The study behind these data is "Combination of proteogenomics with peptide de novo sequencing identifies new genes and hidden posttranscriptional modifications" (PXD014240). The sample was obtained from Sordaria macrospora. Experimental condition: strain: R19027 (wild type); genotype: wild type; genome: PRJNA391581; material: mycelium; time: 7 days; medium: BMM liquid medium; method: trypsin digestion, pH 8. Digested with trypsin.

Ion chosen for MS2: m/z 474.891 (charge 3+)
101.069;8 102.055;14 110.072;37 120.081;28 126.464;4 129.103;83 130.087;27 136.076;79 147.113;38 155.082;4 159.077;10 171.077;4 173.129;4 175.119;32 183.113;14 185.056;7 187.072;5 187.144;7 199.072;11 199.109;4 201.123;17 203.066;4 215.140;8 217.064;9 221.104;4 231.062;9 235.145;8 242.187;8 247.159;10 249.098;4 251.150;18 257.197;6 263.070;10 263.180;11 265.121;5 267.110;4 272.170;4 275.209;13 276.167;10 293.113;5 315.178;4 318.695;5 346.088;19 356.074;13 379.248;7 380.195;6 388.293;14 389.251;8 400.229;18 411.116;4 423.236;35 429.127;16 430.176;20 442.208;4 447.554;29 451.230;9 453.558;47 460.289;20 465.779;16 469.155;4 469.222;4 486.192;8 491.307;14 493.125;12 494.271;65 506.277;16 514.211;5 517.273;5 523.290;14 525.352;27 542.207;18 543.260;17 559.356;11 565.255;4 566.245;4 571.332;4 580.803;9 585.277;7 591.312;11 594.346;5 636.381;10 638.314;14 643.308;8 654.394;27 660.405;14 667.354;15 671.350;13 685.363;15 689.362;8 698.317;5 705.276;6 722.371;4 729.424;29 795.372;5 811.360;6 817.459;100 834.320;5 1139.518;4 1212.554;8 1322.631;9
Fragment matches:
102.06,imm. E
110.07,imm. H
129.10,y1-H2O
130.09,y1-NH3
136.08,imm. Y
147.11,y1
199.07,b2-CH4SO
257.20,y2-H2O
263.07,b2
263.18,y4^2+
275.21,y2
318.70,y5-H2O^2+
346.09,int DDD
379.25,int HLK
380.20,int EHL
388.29,y3
400.23,y6-H2O^2+
429.13,b4-CH4SO
430.18,int YEH
453.56,parent-CH4SO^3+
465.78,y7^2+
493.13,b4
523.29,y8^2+
525.35,y4
542.21,b5-CH4SO
543.26,int IYEH
580.80,y9^2+
636.38,y5-H2O
638.31,y10^2+
654.39,y5
705.28,b6-CH4SO
817.46,y6
834.32,b7-CH4SO
1212.55,b10-CH4SO
Candidate peptides:
- M(+15.99)DDDIYEHLKK (99%)
Mods: oxidation on M1
Chemical formula: C61H95N15O22S
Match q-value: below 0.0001
Protein match: Protein PBDC1 homolog (SMACR_08614, A0A8S8ZHK7)
Protein positions: 54-64
Species: Sordaria macrospora